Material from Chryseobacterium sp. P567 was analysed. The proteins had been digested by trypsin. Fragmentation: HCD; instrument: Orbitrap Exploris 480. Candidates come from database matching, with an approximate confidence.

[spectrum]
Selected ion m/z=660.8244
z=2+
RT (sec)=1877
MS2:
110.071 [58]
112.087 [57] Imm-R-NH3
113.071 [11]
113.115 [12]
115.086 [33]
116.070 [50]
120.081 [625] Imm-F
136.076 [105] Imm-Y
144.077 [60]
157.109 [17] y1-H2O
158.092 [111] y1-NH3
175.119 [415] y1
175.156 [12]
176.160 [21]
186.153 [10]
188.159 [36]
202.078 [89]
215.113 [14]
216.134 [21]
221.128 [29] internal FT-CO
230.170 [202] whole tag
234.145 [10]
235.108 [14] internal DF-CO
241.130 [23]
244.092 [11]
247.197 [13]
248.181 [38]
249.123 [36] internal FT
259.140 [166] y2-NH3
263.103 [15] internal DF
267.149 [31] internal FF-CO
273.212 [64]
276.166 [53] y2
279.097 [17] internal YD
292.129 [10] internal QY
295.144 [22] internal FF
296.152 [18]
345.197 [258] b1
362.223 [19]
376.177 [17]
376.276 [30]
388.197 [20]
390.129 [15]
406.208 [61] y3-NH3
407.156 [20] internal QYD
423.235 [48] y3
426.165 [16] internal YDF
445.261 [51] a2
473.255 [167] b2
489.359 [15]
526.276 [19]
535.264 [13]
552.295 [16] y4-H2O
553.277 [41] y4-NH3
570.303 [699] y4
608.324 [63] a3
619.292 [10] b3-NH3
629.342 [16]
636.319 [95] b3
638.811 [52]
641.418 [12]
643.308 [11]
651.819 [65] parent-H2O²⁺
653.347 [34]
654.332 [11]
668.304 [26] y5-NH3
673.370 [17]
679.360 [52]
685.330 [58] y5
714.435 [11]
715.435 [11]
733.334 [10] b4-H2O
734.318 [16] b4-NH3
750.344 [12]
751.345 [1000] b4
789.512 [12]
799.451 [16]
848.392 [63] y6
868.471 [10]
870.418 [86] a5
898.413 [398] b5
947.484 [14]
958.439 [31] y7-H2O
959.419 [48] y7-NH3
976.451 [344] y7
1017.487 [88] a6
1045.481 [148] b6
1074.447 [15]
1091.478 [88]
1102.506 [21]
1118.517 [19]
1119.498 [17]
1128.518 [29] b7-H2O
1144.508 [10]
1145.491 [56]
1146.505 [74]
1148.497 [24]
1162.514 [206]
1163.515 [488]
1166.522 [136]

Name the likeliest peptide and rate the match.
[TMT6plex]-DQYDFFTR 99%

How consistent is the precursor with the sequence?
Calculation gives m/z 660.8247, hence an error of -0.5 ppm.

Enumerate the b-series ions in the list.
b1, b2, b3, b4, b5 and b6.